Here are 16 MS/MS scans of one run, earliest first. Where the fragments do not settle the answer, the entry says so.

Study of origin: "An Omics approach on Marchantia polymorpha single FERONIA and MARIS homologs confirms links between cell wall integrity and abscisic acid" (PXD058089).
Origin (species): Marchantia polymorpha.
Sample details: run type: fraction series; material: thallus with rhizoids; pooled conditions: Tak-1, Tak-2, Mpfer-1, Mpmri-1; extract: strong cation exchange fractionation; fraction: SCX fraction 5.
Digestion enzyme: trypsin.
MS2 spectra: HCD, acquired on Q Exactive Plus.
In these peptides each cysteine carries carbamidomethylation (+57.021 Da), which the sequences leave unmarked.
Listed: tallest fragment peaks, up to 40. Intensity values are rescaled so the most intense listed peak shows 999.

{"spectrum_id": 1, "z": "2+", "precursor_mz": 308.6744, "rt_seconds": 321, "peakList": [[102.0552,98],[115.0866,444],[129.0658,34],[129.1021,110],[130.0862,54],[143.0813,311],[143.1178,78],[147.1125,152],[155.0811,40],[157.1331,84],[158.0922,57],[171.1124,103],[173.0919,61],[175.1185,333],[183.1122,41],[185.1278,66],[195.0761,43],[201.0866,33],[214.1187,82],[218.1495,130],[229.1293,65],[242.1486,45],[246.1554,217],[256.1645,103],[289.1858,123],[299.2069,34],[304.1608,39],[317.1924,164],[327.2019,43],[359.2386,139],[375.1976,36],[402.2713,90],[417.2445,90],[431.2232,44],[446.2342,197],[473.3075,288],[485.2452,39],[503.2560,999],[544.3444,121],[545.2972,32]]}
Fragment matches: 115.0866 = a2 | 129.1021 = y1-H2O | 130.0862 = y1-NH3 | 143.0813 = b2 | 147.1125 = y1 | 214.1187 = b3 | 218.1495 = y2 | 289.1858 = y3
Top candidate: AAANAAK, 80%; or none of these, 20%
Likely also present: AAALAAK, 2+, precursor 308.20. Ions: 327.2019 = b4 | 402.2713 = y4 | 473.3075 = y5 | 544.3444 = y6

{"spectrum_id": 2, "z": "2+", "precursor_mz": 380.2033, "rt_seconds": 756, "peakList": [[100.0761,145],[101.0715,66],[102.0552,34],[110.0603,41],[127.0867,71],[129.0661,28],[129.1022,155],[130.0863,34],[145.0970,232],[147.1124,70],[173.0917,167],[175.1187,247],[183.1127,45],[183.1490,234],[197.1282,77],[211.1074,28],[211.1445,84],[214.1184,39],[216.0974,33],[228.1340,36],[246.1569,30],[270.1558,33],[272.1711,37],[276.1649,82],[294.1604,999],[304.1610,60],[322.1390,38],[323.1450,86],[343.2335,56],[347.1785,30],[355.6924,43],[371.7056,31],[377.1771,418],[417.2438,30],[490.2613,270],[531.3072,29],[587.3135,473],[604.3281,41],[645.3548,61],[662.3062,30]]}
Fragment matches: 145.0970 = a2 | 173.0917 = b2 | 175.1187 = y1 | 183.1490 = PI-CO internal | 211.1445 = PI internal | 294.1604 = y5 2+ | 377.1771 = y3 | 490.2613 = y4 | 587.3135 = y5
Top candidate: ATPISDR, 55%; or none of these, 45%

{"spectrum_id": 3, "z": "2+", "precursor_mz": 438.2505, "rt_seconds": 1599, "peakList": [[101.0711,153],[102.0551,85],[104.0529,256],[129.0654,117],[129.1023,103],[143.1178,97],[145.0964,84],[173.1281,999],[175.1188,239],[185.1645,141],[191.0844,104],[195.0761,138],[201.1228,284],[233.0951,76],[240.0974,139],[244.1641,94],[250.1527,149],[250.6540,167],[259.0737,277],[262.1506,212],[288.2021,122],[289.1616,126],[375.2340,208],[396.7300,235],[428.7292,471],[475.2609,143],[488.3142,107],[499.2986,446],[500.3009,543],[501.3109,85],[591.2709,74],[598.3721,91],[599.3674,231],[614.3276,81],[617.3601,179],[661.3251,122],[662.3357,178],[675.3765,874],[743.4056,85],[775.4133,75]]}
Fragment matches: 101.0711 = Imm-Q | 173.1281 = a2 | 175.1188 = y1 | 201.1228 = b2 | 475.2609 = y4 | 675.3765 = y6
Top candidate: TVSLTQAR, 35%; or none of these, 65%

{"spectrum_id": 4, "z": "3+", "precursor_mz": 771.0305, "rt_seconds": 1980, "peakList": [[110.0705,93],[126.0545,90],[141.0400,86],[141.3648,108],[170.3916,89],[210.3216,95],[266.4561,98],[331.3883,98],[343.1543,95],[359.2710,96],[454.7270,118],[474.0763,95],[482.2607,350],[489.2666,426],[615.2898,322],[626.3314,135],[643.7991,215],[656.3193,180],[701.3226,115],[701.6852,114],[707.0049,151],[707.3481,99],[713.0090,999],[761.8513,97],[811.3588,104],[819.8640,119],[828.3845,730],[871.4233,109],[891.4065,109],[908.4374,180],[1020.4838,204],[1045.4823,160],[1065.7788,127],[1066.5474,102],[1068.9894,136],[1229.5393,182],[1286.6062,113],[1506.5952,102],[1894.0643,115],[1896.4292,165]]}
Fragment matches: 110.0705 = Imm-H | 482.2607 = PPSSI internal | 489.2666 = y5 | 615.2898 = y13 2+ | 626.3314 = y6 | 643.7991 = y14 2+ | 656.3193 = b7 | 713.0090 = y23 3+ | 819.8640 = y18-NH3 2+ | 828.3845 = y18 2+ | 871.4233 = y9 | 1020.4838 = y22 2+ | 1045.4823 = y11 | 1286.6062 = y14
Top candidate: SSPPSSIPSNAGPSSSSSAHPASSK, 90%
Elemental formula: C94H151N29O39
Mass error: -1.2 ppm
Intensity explained: 58%
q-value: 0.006
Residues the ladder does not order: P4-I7, P8-A11, P13-S14, S17-A19, P21-K25

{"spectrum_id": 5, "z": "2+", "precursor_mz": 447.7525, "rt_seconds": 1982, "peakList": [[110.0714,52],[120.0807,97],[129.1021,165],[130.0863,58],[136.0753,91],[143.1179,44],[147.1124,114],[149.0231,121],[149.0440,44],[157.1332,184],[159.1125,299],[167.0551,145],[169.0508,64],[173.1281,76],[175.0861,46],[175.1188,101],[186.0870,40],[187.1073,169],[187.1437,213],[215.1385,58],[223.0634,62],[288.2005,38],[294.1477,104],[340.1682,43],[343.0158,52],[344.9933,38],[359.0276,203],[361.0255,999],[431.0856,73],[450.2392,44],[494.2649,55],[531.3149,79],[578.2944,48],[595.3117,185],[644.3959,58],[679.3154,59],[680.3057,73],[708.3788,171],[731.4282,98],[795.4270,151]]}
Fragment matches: 129.1021 = y1-H2O | 130.0863 = y1-NH3 | 147.1124 = y1 | 159.1125 = a2 | 187.1073 = b2 | 294.1477 = y2 | 494.2649 = y4 | 531.3149 = y5-CH4SO | 595.3117 = y5 | 644.3959 = y6-CH4SO | 731.4282 = y7-CH4SO | 795.4270 = y7
Top candidate: VSITTVM[Oxidation]K, 95%
Elemental formula: C38H71N9O13S
Mass error: +1.4 ppm
Intensity explained: 32%
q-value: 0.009
Residues the ladder does not order: T5-V6

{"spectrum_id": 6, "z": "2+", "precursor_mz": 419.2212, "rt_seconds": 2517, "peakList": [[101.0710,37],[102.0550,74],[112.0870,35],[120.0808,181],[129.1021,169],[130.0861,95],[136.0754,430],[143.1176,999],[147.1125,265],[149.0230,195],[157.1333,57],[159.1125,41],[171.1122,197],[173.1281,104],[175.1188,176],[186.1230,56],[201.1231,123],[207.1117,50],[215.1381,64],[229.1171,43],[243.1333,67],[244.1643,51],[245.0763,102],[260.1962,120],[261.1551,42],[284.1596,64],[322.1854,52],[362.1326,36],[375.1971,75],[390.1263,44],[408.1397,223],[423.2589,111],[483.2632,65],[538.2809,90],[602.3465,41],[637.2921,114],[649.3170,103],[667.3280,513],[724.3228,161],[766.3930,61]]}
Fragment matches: 102.0550 = Imm-E | 129.1021 = y1-H2O | 130.0861 = y1-NH3 | 136.0754 = Imm-Y | 143.1176 = a2 | 147.1125 = y1 | 171.1122 = b2 | 201.1231 = VE-CO internal | 229.1171 = VE internal | 245.0763 = ED internal | 260.1962 = y2 | 390.1263 = EDY-H2O internal | 408.1397 = EDY internal | 423.2589 = y3 | 538.2809 = y4 | 649.3170 = y5-H2O | 667.3280 = y5 | 766.3930 = y6
Top candidate: AVEDYIK, 98%
Elemental formula: C38H60N8O13
Mass error: -0.2 ppm
Intensity explained: 68%
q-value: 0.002
Residues the ladder does not order: none

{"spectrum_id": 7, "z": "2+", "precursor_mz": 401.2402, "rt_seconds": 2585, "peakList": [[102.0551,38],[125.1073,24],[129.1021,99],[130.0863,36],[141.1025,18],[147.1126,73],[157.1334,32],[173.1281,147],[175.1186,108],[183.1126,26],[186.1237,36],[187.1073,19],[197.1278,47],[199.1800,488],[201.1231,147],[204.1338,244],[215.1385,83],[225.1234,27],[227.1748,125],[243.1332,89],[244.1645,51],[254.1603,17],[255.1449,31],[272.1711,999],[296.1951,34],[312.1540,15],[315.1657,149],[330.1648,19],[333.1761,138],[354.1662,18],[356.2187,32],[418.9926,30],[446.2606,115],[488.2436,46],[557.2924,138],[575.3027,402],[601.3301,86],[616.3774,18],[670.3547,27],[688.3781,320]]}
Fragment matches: 102.0551 = Imm-E | 129.1021 = y1-H2O | 130.0863 = y1-NH3 | 147.1126 = y1 | 186.1237 = y2-H2O | 187.1073 = y2-NH3 | 199.1800 = a2 | 204.1338 = y2 | 215.1385 = LE-CO internal | 225.1234 = LE-H2O internal | 227.1748 = b2 | 243.1332 = LE internal | 315.1657 = y3-H2O | 333.1761 = y3 | 356.2187 = b3 | 446.2606 = y4 | 557.2924 = y5-H2O | 575.3027 = y5
Top candidate: LLEIEGK, 95%
Elemental formula: C36H64N8O12
Mass error: +1.8 ppm
Intensity explained: 51%
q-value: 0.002
Residues the ladder does not order: none

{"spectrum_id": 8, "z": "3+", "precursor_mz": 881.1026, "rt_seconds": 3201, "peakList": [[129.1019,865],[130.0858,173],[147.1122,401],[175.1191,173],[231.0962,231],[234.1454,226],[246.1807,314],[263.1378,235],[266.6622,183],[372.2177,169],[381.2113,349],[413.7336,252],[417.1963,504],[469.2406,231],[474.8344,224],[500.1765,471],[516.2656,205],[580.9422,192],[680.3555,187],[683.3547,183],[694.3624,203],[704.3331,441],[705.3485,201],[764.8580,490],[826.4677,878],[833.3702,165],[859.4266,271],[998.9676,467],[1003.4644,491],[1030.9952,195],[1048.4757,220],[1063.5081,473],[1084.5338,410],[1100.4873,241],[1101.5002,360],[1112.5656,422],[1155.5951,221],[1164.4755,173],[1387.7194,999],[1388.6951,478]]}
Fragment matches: none
Top candidate: no reliable match

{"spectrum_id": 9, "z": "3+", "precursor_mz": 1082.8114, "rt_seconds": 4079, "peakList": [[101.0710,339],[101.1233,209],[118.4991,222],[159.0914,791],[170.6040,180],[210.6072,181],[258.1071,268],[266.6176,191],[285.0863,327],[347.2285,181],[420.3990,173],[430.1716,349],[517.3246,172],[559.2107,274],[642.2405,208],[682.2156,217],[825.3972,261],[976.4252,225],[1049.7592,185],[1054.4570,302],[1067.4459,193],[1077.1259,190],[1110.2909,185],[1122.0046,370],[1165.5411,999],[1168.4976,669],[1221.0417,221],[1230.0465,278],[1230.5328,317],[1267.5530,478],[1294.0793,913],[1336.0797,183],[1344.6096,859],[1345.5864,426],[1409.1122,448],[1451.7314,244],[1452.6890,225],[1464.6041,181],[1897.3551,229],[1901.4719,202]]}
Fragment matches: 101.0710 = Imm-Q | 159.0914 = Imm-W | 258.1071 = QE internal | 347.2285 = y3 | 430.1716 = b3 | 559.2107 = b4 | 642.2405 = b5-H2O | 825.3972 = y7 | 1054.4570 = y9 | 1077.1259 = precursor-NH3 3+ | 1122.0046 = y21 2+ | 1165.5411 = y22 2+ | 1168.4976 = y10 | 1221.0417 = y23-H2O 2+ | 1230.0465 = y23 2+ | 1267.5530 = y11 | 1294.0793 = y25 2+ | 1336.0797 = y26-NH3 2+ | 1344.6096 = y26 2+ | 1409.1122 = y27 2+
Top candidate: WDQETGAESGTSSSGKEEIVNNDDDTFTVK, 90%
Elemental formula: C134H204N36O58
Mass error: +0.1 ppm
Intensity explained: 66%
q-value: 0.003
Residues the ladder does not order: W1-Q3, G6-A7, G10-I19, N22-D23, D24-F27, T28-K30

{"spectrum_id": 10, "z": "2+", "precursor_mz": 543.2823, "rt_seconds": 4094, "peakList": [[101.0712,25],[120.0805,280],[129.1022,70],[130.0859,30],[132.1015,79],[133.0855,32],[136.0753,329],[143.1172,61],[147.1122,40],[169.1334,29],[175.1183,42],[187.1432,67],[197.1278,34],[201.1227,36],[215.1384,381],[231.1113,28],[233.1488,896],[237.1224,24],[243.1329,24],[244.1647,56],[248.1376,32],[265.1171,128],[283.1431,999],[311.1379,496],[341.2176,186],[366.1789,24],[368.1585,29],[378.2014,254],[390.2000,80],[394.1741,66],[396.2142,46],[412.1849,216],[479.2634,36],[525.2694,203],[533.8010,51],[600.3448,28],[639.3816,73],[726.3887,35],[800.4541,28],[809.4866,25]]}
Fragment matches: none
Top candidate: none found

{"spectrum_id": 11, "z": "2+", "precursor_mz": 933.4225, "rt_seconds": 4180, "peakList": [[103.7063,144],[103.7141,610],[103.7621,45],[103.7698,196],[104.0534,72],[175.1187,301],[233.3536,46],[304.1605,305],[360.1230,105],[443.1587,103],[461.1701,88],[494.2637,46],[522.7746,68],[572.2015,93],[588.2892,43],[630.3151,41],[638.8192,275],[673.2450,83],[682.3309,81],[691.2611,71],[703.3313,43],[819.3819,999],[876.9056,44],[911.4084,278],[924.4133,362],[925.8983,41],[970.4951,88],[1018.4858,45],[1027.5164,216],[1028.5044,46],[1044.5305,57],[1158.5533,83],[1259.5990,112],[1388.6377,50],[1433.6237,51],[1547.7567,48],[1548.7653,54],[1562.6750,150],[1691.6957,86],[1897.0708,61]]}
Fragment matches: 104.0534 = Imm-M | 175.1187 = y1 | 304.1605 = y2 | 360.1230 = b3 | 443.1587 = b4-H2O | 461.1701 = b4 | 494.2637 = y8 2+ | 522.7746 = y9 2+ | 572.2015 = b5-H2O | 588.2892 = y10 2+ | 630.3151 = y11-NH3 2+ | 638.8192 = y11 2+ | 673.2450 = b6-H2O | 691.2611 = b6 | 703.3313 = y12 2+ | 819.3819 = y14 2+ | 876.9056 = y15 2+ | 924.4133 = precursor-H2O 2+ | 970.4951 = y8-NH3 | 1027.5164 = y9-NH3 | 1044.5305 = y9 | 1158.5533 = y10-NH3 | 1259.5990 = y11-NH3 | 1388.6377 = y12-NH3 | 1433.6237 = b13 | 1562.6750 = b14 | 1691.6957 = b15
Top candidate: [Acetyl]-ADMTETMGPSTLREER, 99%
Elemental formula: C74H124N22O30S2
Mass error: +0.5 ppm
Intensity explained: 70%
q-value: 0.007
Residues the ladder does not order: P9-R13

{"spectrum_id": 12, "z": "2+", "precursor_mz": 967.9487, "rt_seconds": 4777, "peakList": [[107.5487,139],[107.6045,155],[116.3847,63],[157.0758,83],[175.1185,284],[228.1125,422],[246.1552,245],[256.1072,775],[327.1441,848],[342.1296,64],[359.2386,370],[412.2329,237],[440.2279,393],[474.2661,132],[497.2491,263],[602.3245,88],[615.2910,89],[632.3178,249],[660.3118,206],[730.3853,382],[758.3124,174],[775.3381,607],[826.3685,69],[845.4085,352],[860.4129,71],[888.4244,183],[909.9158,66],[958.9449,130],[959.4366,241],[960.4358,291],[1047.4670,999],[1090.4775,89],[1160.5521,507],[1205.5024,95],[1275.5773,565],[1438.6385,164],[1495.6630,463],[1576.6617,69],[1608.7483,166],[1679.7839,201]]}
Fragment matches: none
Top candidate: unknown

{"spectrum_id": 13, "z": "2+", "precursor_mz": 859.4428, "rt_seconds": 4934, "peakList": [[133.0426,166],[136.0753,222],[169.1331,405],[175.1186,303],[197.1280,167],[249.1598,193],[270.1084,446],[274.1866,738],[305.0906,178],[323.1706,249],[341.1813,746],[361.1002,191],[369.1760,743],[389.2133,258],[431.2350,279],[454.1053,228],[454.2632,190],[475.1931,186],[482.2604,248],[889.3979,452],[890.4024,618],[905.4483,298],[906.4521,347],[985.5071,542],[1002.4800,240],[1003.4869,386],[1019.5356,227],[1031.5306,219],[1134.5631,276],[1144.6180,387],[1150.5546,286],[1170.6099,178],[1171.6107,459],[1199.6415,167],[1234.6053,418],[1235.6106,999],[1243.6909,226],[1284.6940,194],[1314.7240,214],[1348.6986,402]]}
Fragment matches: 133.0426 = a1 | 305.0906 = b3 | 475.1931 = b5 | 1031.5306 = y11 | 1144.6180 = y12 | 1243.6909 = y13 | 1314.7240 = y14
Top candidate: CGSVAVLEDGLALGGATK, 75%; or none of these, 25%

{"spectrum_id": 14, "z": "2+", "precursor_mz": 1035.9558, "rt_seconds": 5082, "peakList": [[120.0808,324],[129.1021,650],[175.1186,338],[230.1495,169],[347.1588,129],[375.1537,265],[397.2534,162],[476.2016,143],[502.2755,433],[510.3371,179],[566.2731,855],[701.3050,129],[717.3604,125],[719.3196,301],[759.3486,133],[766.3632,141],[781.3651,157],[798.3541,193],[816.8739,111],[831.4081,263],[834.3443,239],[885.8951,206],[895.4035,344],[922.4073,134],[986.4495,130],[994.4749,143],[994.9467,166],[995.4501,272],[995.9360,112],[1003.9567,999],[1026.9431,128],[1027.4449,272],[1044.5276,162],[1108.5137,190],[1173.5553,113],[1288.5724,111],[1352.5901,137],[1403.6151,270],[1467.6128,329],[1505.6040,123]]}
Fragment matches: none
Top candidate: unidentified

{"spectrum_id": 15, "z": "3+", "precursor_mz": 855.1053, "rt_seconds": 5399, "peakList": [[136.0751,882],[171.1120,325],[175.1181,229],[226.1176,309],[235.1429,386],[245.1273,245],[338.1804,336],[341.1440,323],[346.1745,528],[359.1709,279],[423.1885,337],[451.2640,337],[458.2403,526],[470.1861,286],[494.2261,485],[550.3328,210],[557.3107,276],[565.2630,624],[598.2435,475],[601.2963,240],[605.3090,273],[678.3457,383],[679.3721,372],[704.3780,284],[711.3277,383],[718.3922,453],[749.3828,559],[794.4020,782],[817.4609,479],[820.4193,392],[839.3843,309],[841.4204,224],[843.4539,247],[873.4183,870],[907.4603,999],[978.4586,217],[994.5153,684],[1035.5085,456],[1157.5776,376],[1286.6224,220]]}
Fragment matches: none
Top candidate: no peptide assigned
Seems to contain ions of: YVPFTPGTPSTEEYSLDEVIYR, 3+, precursor 855.08. Ions: 175.1181 = y1 | 338.1804 = y2 | 451.2640 = y3 | 550.3328 = y4 | 794.4020 = y6 | 994.5153 = y8 | 1157.5776 = y9 | 1286.6224 = y10

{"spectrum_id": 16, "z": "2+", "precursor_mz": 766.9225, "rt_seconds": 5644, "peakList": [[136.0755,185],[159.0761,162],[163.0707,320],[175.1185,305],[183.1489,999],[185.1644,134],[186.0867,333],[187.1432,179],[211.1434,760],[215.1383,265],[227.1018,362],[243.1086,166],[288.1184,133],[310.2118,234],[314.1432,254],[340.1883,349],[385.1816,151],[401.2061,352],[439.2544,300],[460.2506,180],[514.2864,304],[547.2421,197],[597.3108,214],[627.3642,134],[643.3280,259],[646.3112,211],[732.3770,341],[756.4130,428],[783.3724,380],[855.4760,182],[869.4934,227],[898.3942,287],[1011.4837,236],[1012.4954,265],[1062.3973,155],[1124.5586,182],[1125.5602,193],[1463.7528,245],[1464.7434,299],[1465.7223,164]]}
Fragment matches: none
Top candidate: not identified